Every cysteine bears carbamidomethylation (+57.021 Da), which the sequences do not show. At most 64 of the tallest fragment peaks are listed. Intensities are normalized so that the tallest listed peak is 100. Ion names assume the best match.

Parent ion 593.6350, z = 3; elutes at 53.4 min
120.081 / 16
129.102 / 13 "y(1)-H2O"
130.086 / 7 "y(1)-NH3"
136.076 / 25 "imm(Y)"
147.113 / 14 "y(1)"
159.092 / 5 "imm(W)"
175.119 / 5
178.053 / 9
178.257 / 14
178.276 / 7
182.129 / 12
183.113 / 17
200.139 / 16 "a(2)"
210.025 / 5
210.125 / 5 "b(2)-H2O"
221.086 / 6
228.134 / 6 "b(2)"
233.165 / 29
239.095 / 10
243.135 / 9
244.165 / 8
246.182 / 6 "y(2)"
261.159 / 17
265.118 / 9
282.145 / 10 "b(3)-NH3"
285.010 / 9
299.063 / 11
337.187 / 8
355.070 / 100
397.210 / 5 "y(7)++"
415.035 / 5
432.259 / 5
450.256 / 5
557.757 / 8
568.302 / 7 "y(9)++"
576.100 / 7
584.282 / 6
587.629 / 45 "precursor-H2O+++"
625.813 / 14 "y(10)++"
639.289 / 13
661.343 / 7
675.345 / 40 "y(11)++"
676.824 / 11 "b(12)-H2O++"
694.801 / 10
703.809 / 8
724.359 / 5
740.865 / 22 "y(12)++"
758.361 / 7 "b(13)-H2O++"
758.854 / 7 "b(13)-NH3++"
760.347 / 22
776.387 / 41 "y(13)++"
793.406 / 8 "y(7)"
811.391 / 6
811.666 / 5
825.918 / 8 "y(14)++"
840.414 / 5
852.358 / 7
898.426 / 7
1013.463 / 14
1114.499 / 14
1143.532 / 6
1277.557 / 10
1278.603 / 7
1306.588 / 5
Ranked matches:
  QVAMVDRWPETGYVK: 0.99
PTMs: none
Formula: C80H123N21O23S
Calculated monoisotopic mass: 1777.8821 Da
Precursor error: +0.6 ppm
Backbone bonds with an ion: 9 of 14
Protein match: Meiosis-expressed gene 1 protein (Meig1, Q61845)
Taxon: Mus musculus
Neutral mass: 1777.883 Da

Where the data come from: Organism(s): Mus musculus. Experimental condition: material: testis; time: adult; extract: 80S ribosome (monosome) proteins. Proteins were cut into peptides with trypsin. Fragmentation by HCD; spectra measured on Orbitrap Fusion Lumos.